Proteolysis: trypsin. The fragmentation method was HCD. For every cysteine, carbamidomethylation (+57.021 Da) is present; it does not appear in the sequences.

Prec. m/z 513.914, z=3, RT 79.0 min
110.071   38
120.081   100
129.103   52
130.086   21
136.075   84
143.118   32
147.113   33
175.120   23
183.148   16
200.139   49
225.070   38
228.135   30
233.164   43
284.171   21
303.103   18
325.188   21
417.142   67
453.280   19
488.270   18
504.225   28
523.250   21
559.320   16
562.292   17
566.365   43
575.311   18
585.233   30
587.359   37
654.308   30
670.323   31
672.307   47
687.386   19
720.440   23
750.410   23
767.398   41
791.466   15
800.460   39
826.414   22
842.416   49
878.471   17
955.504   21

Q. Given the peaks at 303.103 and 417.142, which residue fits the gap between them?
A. The observed gap, 114.039, agrees with the residue mass of asparagine (N), 114.043.

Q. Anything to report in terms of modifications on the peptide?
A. Affirmative: an acetaldehyde adduct on the N-terminus and oxidation on M2.

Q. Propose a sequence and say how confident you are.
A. [Delta:H(2)C(2)]-EM[Oxidation]NPALGIDCLHK
Reliability: good

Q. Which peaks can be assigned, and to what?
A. 110.071 (immonium H), 129.103 (y1-H2O), 130.086 (y1-NH3), 147.113 (y1), 284.171 (y2), 303.103 (b2), 417.142 (b3), 562.292 (y10++), 585.233 (b5), 654.308 (y5-H2O), 672.307 (y5), 842.416 (y7), 955.504 (y8)

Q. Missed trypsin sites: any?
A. None.

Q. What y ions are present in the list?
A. y1, y2, y5, y7, y8 and y10.

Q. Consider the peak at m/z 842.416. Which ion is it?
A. The peak at m/z 842.416 belongs to y7, i.e. the last 7 residues (GIDCLHK), charge 1+.

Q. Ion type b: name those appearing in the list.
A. b2, b3 and b5.